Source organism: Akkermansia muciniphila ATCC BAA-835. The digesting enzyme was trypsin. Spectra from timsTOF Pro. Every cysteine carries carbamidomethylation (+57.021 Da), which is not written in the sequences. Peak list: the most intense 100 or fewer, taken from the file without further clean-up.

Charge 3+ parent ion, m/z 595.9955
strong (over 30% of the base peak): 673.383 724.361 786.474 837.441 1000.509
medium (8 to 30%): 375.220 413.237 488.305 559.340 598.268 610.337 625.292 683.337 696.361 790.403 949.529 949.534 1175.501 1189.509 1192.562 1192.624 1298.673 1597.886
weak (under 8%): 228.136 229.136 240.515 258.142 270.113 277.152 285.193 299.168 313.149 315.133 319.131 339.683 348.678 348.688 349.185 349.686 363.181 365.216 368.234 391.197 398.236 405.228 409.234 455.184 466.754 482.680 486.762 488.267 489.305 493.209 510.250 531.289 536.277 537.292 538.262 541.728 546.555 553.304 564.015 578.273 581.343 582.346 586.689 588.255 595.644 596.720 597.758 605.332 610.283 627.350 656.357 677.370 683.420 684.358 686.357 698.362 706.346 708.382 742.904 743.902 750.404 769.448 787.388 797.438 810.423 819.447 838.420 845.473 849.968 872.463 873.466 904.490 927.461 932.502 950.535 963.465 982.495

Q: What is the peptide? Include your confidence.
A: STLAHDVLYLNALVEK, 0.99

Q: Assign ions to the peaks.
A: 673.383 = y6+ | 724.361 = b7+ | 837.441 = b8+ | 786.474 = y7+ | 1000.509 = b9+ | 1597.886 = y14+ | 559.340 = y5+ | 625.292 = b6+ | 949.534 = y8+ | 375.220 = y3+ | 488.305 = y4+ | 1298.673 = b12+ | 696.361 = a7+ | 413.237 = int. ALVE | 769.448 = y7-NH3+ | 950.535 = y8+ iso1 | 656.357 = y6-NH3+ | 982.495 = b9-H2O+ | 706.346 = b7-H2O+ | 581.343 = y10++ | 313.149 = b6++ | 489.305 = int. VLYL | 466.754 = y8-NH3++ | 398.236 = int. NALV | 932.502 = y8-NH3+ | 299.168 = int. LNA | 391.197 = int. YLN | 277.152 = int. LY | 258.142 = y2-H2O+ | 849.968 = y15++ | 742.904 = y13++